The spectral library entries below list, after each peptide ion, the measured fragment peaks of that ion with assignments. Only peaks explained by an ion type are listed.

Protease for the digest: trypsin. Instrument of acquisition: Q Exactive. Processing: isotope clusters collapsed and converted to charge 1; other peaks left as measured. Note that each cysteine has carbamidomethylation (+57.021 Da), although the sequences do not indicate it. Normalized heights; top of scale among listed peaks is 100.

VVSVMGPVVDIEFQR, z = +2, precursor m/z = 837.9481
120.081 24 immonium F
155.081 12 internal GP
159.112 23 internal VS-CO
169.133 16 internal PV-CO
171.149 70 a2
175.118 19 y1
187.107 25 internal VS
197.129 12 internal PV
199.143 55 b2
231.115 11 internal VM
268.165 100 b3-H2O
286.175 40 b3
367.233 42 b4-H2O
450.244 16 y3
579.290 14 y4
692.367 43 y5
807.396 28 y6
906.463 31 y7
1102.585 60 y9
1159.606 92 y10
1290.649 44 y11
Reliability: 99%